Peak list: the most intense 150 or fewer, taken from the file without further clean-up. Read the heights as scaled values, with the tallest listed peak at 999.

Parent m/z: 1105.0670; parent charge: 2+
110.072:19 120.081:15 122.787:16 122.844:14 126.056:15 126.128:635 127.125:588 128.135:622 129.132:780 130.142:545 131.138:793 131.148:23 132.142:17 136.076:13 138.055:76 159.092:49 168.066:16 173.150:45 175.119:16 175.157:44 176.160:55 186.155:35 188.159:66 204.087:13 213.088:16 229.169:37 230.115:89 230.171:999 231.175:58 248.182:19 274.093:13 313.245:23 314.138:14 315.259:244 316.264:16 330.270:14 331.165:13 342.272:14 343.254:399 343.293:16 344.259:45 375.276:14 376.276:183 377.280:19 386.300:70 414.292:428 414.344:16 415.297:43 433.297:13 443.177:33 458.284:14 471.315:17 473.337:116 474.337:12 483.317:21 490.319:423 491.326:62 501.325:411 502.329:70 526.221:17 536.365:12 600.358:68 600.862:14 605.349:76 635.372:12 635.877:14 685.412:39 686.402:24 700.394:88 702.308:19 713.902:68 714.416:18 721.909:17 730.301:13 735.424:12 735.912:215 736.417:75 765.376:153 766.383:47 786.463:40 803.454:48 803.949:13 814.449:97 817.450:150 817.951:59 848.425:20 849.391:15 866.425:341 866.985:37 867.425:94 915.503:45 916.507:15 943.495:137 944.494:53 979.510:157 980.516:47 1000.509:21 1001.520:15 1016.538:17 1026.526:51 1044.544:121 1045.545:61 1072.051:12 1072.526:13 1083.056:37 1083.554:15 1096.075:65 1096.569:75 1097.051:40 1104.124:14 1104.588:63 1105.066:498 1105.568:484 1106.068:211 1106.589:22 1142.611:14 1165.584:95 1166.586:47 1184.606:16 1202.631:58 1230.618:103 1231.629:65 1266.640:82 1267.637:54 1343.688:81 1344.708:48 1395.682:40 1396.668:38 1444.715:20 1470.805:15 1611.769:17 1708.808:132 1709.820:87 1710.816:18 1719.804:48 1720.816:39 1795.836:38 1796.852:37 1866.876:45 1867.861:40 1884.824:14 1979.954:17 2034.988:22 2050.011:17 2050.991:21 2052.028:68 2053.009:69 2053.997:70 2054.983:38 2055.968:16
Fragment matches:
y1 376.276
y2 490.319
y3 605.349
y4 765.376
y5 866.425
y6 979.510
y7 1165.584
y8 1266.640
y9 1395.682
y11 1611.769
y12 1708.808
y13 1795.836
y14 1866.876
b1 343.254
b2 414.292
b3 501.325
b5 685.412
b6 814.449
b7 943.495
b8 1044.544
b9 1230.618
b13 1719.804
y5-18 848.425
y5-17 849.391
b3-18 483.317
b8-18 1026.526
a1 315.259
a2 386.300
a7 915.503
a9 1202.631
precursor^2+ 1105.066
internal-PSEE 443.177
internal-PSEETW 730.301
imm. W 159.092
whole tag 230.171
reporter 126.128
reporter 127.125
reporter 128.135
reporter 129.132
reporter 130.142
reporter 131.138
reporter 131.148
reporter 13C 132.142
whole tag 13C 231.175
a1 13C 316.264
b1 13C 344.259
y1 13C 377.280
b2 13C 415.297
y2 13C 491.326
b3 13C 502.329
y4 13C 766.383
y5 13C 867.425
a7 13C 916.507
b7 13C 944.494
y6 13C 980.516
b8 13C 1045.545
precursor^2+ 13C 1105.568
precursor^2+ 13C2 1106.068
y7 13C 1166.586
b9 13C 1231.629
y8 13C 1267.637
y12 13C 1709.820
y12 13C2 1710.816
b13 13C 1720.816
y13 13C 1796.852
Plausible peptides: {"(tmt)-LASPSEETWITC(cam)DNK(tmt)": 0.99}
Theoretical neutral mass: 2208.1138 Da | Error: +2.5 ppm | Explained intensity: 79% | Backbone bonds with an ion: 14 of 14 | Protein: Scavenger receptor cysteine-rich type 1 protein M130 (CD163, Q86VB7) | Position in protein: 914-928 | Observed mass: 2208.119 Da | Order not fixed by the main ion series: none

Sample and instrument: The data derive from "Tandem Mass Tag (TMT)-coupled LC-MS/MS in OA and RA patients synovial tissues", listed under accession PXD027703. The sample under study is from Homo sapiens. Recorded for this sample: run type: fraction series; material: synovial tissue; mixed groups: rheumatoid arthritis pools and osteoarthritis pools; extract: high pH reversed-phase peptide fraction. The peptides result from digestion with trypsin. The measurements used Q Exactive as the mass spectrometer and HCD for fragmentation.